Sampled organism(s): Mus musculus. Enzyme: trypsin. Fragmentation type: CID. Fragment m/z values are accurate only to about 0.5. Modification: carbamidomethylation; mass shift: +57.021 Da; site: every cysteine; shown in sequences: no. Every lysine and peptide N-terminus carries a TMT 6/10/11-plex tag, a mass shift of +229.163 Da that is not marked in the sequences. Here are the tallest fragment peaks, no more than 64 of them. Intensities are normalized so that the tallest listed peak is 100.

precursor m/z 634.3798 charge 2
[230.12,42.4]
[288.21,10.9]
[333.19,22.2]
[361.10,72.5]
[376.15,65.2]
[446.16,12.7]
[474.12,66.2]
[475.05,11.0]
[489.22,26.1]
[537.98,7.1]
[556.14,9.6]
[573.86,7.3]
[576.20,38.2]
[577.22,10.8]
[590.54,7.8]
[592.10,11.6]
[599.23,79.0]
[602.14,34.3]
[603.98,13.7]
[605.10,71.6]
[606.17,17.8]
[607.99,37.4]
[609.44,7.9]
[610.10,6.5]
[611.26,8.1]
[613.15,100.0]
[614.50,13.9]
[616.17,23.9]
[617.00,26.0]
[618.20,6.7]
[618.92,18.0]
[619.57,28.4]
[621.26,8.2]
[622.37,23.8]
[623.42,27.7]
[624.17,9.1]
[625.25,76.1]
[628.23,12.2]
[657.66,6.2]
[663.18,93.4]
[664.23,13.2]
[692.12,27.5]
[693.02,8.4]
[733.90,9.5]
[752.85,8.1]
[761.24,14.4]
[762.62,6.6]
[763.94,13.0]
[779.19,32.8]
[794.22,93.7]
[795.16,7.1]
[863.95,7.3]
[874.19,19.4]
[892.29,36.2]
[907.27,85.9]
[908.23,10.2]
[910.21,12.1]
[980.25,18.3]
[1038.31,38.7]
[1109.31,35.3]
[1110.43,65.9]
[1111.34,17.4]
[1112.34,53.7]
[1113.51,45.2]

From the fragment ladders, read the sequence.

Precursor m/z 634.3798, charge 2+, neutral mass 1266.745 Da.

y ions: C-terminus first, starting mass water plus a proton (19.018):
y1 376.15: +357.13 = K(+229.16)
y2 489.22: +113.07 = L/I
y3 576.20: +86.98 = S
y4 663.18: +86.98 = S
y5 794.22: +131.04 = M
y6 907.27: +113.05 = L/I
Subtract the last y ion from the whole peptide (MH+): 360.48 = M with the terminal +229.16

Beginning at a proton (1.007), read the b ions from the N-terminus:
b1 361.10: +360.09 = M with the terminal +229.16
b2 474.12: +113.02 = L/I
b3 605.10: +130.98 = M
b4 692.12: +87.02 = S
b5 779.19: +87.07 = S
b6 892.29: +113.10 = L/I
Going from the last b ion to the whole peptide (MH+ minus water): 357.45 = K(+229.16)

The matched peptide reads MLMSSIK and has a calculated mass of 1266.745 Da. Note that the steps do not separate L from I.

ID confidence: 99%
Matched peaks:
- a1, 333.19
- b1, 361.10
- y1, 376.15
- a2, 446.16
- b2, 474.12
- b2 isotope, 475.05
- y2, 489.22
- y3, 576.20
- b3, 605.10
- b3 isotope, 606.17
- parent-H2O^2+, 625.25
- y4, 663.18
- y4 isotope, 664.23
- b4, 692.12
- b4 isotope, 693.02
- b5-H2O, 761.24
- b5, 779.19
- y5, 794.22
- y5 isotope, 795.16
- b6-H2O, 874.19
- b6, 892.29
- y6, 907.27
- y6 isotope, 908.23